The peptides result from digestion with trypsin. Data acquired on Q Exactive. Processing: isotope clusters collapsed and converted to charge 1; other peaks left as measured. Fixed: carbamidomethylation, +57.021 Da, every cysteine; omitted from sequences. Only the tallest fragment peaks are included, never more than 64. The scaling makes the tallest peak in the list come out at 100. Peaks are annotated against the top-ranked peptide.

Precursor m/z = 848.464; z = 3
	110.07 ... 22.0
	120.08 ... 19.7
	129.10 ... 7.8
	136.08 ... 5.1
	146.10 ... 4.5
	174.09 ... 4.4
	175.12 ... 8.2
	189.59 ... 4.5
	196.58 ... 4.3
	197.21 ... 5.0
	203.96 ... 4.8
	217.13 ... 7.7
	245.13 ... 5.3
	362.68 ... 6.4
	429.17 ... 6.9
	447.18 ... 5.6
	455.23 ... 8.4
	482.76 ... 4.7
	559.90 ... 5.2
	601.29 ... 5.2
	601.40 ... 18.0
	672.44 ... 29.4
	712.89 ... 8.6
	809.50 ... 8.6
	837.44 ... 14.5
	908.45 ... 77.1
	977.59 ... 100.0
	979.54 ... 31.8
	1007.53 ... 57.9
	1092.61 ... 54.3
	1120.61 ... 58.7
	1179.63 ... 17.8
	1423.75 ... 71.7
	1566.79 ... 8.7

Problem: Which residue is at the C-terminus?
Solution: Arginine (R).

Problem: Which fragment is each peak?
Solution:
y1 +R 175.12
y5 601.40
y6 +A 672.44
y7 +H 809.50
y9 +PA 977.59
y10 +D 1092.61
y11 +S 1179.63
y13 +PF 1423.75
b6 2+ 362.68
b7 +L 837.44
b8 +A 908.45
b9 +V 1007.53
b10 +L 1120.61
b14 1566.79
a9 979.54
internal PF-CO 217.13
internal PF 245.13
internal PFSD 447.18
immonium H 110.07
immonium F 120.08

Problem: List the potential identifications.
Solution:
1. [Acetyl]-MERPAPLAVLPFSDPAHALSLLR, probability 99%

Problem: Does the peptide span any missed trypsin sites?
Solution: None present.

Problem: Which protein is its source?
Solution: Kelch-like protein 21 (KLHL21, Q9UJP4), residues 1 to 23.

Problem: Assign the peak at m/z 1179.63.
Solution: m/z 1179.63 corresponds to y11, i.e. the last 11 residues (SDPAHALSLLR), charge 1+.

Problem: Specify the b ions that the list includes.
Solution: b6, b7, b8, b9, b10 and b14.